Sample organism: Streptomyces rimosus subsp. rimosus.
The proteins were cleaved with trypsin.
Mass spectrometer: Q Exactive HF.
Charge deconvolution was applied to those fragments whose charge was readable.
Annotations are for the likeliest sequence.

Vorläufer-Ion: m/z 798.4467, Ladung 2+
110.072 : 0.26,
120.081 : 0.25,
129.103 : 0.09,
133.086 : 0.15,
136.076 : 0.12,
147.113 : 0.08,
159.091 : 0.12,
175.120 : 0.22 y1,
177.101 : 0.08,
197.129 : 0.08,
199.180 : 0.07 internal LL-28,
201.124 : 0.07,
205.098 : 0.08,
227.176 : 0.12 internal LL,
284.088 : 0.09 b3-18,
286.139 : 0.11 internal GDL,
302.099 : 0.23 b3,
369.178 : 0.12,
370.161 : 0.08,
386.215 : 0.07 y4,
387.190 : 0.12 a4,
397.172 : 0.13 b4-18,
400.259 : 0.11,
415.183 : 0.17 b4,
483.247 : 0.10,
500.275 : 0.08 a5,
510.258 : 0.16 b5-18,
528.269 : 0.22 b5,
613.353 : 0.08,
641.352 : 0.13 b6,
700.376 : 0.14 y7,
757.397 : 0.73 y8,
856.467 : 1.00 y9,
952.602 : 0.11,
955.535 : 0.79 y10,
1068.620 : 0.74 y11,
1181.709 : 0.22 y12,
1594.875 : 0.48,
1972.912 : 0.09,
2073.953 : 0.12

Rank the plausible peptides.
EGDLLLVVGSNLGGPR, 0.90

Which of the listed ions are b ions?
b3, b4, b5 and b6.

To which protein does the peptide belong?
Deazaflavin-dependent nitroreductase (ddn2, A0ABY3Z5S1), residues 52 to 67.